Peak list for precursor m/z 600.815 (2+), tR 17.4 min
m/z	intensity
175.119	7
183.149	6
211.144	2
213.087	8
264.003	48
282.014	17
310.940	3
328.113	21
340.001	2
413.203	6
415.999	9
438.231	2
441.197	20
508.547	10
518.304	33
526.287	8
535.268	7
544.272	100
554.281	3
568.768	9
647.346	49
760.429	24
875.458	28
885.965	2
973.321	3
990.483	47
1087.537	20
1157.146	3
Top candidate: LPDDIEGSAKR, almost certain
Theoretical neutral mass: 1199.6146 Da | Matched intensity: 79% | Backbone bonds with an ion: 7 of 10 | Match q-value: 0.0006 | Protein: Dynein heavy chain (SS50377_11139, V6M597) | Species: Spironucleus salmonicida | Order taken from the database: G7-K10
Marked peaks:
175.12  y1
518.30  y5
647.35  y6
760.43  y7
875.46  y8
438.23  y8²⁺
990.48  y9
1087.54  y10
544.27  y10²⁺
211.14  b2
441.20  b4
554.28  b5
535.27  y10-H2O²⁺
183.15  a2
413.20  a4
526.29  a5
213.09  PD internal
328.11  PDD internal

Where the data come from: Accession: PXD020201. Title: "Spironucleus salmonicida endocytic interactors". The sample was obtained from Spironucleus salmonicida. The enzyme used for digestion was trypsin. The mass spectrometer was Orbitrap Fusion Lumos.